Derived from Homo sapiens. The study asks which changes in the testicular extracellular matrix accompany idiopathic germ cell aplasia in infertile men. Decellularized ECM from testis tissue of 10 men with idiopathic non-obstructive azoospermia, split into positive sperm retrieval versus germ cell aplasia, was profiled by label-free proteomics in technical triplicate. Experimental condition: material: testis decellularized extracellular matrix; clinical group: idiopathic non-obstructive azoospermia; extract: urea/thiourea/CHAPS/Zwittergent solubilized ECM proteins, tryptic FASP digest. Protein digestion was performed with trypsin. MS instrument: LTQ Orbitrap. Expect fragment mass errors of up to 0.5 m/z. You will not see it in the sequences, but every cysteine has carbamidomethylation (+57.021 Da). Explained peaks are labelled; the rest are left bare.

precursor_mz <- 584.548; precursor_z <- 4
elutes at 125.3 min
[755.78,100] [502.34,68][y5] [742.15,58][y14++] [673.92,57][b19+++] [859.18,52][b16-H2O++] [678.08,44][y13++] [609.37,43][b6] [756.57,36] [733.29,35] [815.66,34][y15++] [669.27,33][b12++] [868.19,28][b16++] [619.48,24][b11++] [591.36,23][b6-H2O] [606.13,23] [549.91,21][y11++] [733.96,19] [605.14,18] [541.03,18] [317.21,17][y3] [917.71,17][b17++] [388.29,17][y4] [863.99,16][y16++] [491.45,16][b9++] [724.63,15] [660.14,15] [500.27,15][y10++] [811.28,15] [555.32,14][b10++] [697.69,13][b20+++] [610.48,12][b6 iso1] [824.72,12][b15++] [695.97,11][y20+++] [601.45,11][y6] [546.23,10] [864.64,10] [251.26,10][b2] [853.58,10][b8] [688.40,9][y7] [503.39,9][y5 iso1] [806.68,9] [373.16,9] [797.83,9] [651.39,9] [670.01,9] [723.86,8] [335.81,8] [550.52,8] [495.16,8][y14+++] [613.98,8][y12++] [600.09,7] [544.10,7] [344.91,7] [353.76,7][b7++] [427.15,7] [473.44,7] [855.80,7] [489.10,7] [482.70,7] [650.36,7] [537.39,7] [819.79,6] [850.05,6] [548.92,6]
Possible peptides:
- HLPSSSPFQQQVHSSSVNAAAR (99%)
Modifications: none
Elemental formula: C99H155N33O33
Calculated mass: 2334.1465 Da
Explained intensity: 60%
Bond coverage: 14 of 21
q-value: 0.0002
From protein: Acrosomal protein KIAA1210 (KIAA1210, Q9ULL0)
Position in protein: 1364-1385
Precursor neutral mass: 2334.163 Da